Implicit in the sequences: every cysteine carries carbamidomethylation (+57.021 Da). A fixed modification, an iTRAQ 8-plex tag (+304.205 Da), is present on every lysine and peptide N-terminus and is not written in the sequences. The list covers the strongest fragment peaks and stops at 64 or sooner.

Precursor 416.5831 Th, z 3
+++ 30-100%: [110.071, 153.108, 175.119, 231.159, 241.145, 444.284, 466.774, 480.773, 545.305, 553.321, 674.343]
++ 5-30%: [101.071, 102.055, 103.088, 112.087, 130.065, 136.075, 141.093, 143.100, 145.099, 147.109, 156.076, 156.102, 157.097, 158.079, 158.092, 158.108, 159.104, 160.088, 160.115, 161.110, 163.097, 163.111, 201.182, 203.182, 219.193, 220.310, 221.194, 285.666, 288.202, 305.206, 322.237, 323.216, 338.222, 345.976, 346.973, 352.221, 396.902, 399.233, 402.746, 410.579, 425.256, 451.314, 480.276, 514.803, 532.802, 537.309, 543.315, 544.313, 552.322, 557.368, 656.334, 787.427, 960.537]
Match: RLEEQLR (95%)
Modifications: only the fixed ones
Formula: C46[13C]7H94N17[15N]O16
Mass error: -2.1 ppm
Backbone bonds with an ion: 5 of 6
From protein: Moesin/ezrin/radixin homolog 1 (C7M84_016573, A0A3R7PAT7)
Protein positions: 466-472
Taxon: Penaeus vannamei
Residues whose order the peaks leave open: E4-Q5
Interpreted peaks:
m/z 101.071: imm(Q)
m/z 102.055: imm(E)
m/z 112.087: imm(R-NH3)
m/z 158.092: y1-NH3+
m/z 175.119: y1+
m/z 231.159: b1++
m/z 288.202: y2+
m/z 352.221: b3++
m/z 399.233: y3-NH3+
m/z 410.579: precursor-H2O+++
m/z 480.773: b5++
m/z 537.309: b6++
m/z 545.305: y4+
m/z 557.368: b2-NH3+
m/z 656.334: y5-H2O+
m/z 674.343: y5+
m/z 787.427: y6+
m/z 960.537: b5+

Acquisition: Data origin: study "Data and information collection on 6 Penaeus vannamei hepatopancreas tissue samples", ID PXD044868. Organism(s): Penaeus vannamei. Recorded for this sample: material: hepatopancreas; treatment: white spot syndrome virus infection; time: 12 h post infection. Enzymatic digestion was performed using trypsin. Spectra from Q Exactive HF.